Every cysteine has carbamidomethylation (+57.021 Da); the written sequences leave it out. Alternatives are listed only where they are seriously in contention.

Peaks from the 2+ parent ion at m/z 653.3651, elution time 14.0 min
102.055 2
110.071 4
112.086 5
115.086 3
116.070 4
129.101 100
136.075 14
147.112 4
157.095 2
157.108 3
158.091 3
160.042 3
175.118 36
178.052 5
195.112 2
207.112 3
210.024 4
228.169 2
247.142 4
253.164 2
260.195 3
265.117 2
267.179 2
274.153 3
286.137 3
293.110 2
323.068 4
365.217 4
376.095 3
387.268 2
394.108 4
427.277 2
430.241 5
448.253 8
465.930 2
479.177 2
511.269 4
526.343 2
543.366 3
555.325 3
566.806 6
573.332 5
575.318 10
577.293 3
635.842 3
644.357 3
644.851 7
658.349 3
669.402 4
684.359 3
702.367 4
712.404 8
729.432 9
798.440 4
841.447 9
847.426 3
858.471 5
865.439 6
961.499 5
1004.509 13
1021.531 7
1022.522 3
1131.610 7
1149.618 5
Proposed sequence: GVKYEGEVIRR [0.99]
Modified residues: none
Calculated monoisotopic mass: 1304.7201 Da
Mass error: -3.4 ppm
Bonds covered: 6 of 10
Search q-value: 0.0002
Protein match: Large ribosomal subunit protein uL6 (rplF, P46786)
Position in protein: 162-172
Observed mass: 1304.716 Da
Ion assignments: y(1)+ (175.118) | y(4)+ (543.366) | y(6)+ (729.432) | y(6)++ (365.217) | y(7)+ (858.471) | y(8)+ (1021.531) | y(8)++ (511.269) | y(9)+ (1149.618) | y(9)++ (575.318) | b(2)+ (157.095) | b(4)+ (448.253) | b(5)+ (577.293) | b(10)+ (1131.610) | y(1)-H2O+ (157.108) | y(1)-NH3+ (158.091) | y(3)-NH3+ (427.277) | y(4)-NH3+ (526.343) | y(6)-NH3+ (712.404) | y(7)-NH3+ (841.447) | y(8)-NH3+ (1004.509) | y(9)-NH3++ (566.806) | b(3)-H2O+ (267.179) | b(4)-H2O+ (430.241) | a(2)+ (129.101) | p-H2O++ (644.357) | p-NH3++ (644.851) | internal VK (228.169) | internal YE-CO (265.117) | internal GEV (286.137) | internal YE (293.110) | immonium E (102.055) | immonium R-NH3 (112.086) | immonium Y (136.075)

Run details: In terms of species, the sample is from Streptomyces coelicolor A3(2). Recorded for this sample: strain: A3(2); material: 70S ribosome fraction; genotype: wild type; treatment: untreated. Digestion protease: trypsin. MS2 spectra: HCD, acquired on Q Exactive.